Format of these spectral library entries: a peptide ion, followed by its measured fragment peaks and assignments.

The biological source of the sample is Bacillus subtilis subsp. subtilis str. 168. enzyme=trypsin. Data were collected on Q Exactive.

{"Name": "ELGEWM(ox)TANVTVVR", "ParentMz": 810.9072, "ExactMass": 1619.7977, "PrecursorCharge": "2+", "data": [[102.055, 16.7, "a1"], [104.075, 13.2], [127.229, 22.2], [136.075, 13.8], [159.092, 59.2, "imm W"], [161.974, 15.1], [175.120, 39.4, "y1"], [187.072, 58.2, "internal GE"], [189.241, 15.2], [215.140, 36.0, "a2"], [225.125, 30.5, "b2-H2O"], [243.133, 16.6, "b2"], [274.188, 27.8, "y2"], [300.154, 16.1, "b3"], [437.317, 16.2], [687.411, 22.2, "y6"], [758.441, 24.5, "y7"], [824.971, 15.4], [859.496, 100.0, "y8"], [917.165, 17.8], [942.549, 30.4], [1060.363, 17.6]]}
P(correct): 0.99